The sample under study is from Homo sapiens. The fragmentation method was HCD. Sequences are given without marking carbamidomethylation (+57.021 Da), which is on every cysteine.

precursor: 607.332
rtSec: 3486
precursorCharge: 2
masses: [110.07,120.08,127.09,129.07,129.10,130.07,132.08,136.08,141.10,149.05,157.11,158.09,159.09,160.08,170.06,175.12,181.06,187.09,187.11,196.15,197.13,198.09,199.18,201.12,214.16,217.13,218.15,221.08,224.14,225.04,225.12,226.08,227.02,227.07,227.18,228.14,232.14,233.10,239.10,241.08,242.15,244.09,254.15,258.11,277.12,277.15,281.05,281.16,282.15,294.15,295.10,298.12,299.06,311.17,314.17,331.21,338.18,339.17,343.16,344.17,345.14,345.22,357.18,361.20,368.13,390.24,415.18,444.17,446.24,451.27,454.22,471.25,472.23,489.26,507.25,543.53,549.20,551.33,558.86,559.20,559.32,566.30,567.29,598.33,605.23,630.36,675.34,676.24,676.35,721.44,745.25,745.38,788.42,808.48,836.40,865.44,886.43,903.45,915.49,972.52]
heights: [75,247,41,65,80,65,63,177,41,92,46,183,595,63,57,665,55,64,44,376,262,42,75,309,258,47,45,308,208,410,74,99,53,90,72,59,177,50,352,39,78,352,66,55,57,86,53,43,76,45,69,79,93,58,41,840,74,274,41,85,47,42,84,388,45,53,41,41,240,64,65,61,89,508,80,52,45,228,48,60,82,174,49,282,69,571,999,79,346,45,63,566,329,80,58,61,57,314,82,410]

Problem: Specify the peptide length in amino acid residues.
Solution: Residues: 12.

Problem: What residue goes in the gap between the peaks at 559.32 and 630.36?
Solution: A difference of 71.04 is observed; it matches alanine (A), residue mass 71.04.

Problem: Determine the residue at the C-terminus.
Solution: Arginine (R).

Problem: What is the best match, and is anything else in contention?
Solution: QLGGLDALDVGR
ID confidence: secure, 99%
Alternatives: nothing close

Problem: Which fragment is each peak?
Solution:
mz,ion
157.11,y1-18
158.09,y1-17
175.12,y1
214.16,a2
224.14,b2-18
225.12,b2-17
228.14,LGG internal
232.14,y2
242.15,b2
281.16,b3-18
282.15,b3-17
331.21,y3
338.18,b4-18
339.17,b4-17
343.16,GGLD internal
357.18,GLDA internal
446.24,y4
451.27,b5-18
559.32,y5
566.30,b6-18
598.33,precursor-18(2+)
630.36,y6
745.38,y7
865.44,b9-18
915.49,y9

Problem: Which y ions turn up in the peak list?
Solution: y1, y2, y3, y4, y5, y6, y7 and y9.

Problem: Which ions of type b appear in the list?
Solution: b2.

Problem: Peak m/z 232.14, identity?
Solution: What appears at m/z 232.14 is y2, namely the last 2 residues (GR), charge 1+.